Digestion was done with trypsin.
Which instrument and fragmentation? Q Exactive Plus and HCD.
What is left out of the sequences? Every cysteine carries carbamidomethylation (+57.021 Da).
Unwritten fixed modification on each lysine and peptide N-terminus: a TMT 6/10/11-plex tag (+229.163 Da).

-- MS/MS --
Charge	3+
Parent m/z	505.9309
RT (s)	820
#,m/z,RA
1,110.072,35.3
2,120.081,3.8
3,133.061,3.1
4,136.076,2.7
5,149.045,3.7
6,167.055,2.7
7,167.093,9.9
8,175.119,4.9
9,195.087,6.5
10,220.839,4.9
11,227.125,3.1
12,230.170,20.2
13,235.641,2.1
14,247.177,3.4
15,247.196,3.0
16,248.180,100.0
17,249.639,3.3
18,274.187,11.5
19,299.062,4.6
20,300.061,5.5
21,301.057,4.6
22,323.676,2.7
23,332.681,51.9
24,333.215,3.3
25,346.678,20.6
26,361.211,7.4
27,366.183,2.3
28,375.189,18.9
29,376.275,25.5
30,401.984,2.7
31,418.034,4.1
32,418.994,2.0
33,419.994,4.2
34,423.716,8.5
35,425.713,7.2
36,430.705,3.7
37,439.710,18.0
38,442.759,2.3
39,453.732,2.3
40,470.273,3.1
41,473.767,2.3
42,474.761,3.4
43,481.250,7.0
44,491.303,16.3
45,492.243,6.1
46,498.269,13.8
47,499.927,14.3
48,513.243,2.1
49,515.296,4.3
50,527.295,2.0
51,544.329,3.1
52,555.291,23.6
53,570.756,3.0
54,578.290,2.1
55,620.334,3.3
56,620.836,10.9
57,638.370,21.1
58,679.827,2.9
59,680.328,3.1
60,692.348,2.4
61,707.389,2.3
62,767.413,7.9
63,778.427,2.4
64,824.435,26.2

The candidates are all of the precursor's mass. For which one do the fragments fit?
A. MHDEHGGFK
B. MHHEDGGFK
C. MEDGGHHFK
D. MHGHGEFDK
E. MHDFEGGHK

Candidate D. Matches among the b and y ions: 6 for A, 6 for B, 4 for C, 17 for D and 6 for E.

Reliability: 99%
Explained peaks: imm(H) (110.07); y5+ (824.44); y1+ (376.28); b3+ (555.29); y3+ (638.37); b4++ (346.68); whole tag (230.17); b5++ (375.19); b6++ (439.71); y2+ (491.30); parent-H2O+++ (499.93); b2+ (498.27); int. HG-CO (167.09); y4+ (767.41); b1+ (361.21); y6++ (481.25); int. HG (195.09); imm(F) (120.08); b6-H2O++ (430.71); a1+ (333.22); b2++ (249.64); a2+ (470.27); b8++ (570.76); b4+ (692.35); b5-H2O++ (366.18); b7++ (513.24); y8++ (578.29); a3+ (527.30)